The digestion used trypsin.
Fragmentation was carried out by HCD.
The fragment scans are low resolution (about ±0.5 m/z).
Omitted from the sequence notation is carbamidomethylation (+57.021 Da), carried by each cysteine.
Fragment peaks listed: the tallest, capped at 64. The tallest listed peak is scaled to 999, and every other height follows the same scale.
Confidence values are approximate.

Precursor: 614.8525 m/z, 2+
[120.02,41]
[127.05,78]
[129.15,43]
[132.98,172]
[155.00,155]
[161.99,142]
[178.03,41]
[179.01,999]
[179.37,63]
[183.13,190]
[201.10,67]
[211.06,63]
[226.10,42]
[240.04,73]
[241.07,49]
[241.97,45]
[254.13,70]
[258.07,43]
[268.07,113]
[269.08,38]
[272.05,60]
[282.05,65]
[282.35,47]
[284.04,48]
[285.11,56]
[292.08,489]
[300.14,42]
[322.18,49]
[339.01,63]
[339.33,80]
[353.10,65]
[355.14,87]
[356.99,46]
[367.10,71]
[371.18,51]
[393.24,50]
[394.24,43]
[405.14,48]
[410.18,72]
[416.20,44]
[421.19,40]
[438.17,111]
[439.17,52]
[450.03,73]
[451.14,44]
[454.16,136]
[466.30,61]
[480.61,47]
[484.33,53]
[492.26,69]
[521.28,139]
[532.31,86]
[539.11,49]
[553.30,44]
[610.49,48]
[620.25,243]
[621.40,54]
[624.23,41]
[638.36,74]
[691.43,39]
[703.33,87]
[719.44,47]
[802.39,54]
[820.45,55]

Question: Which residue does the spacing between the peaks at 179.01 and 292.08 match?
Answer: Gap 113.07: leucine or isoleucine (L/I), residue mass 113.08.

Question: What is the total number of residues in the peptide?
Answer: 12 residues in total.

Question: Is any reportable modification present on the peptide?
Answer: None to report.

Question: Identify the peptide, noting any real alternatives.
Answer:
1) GPIVATVVTVLC	0.99

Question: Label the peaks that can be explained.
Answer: 127.05 -> a2; 155.00 -> b2; 161.99 -> y1-NH3; 179.01 -> y1; 240.04 -> a3; 268.07 -> b3; 292.08 -> y2; 367.10 -> b4; 410.18 -> a5; 438.17 -> b5; 492.26 -> y4; 521.28 -> b6-H2O; 620.25 -> b7-H2O; 621.40 -> b7-H2O isotope; 638.36 -> b7; 719.44 -> b8-H2O; 820.45 -> b9-H2O

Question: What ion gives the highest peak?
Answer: The identity of the m/z 179.01 peak is y1: the last residue (C), charge 1+.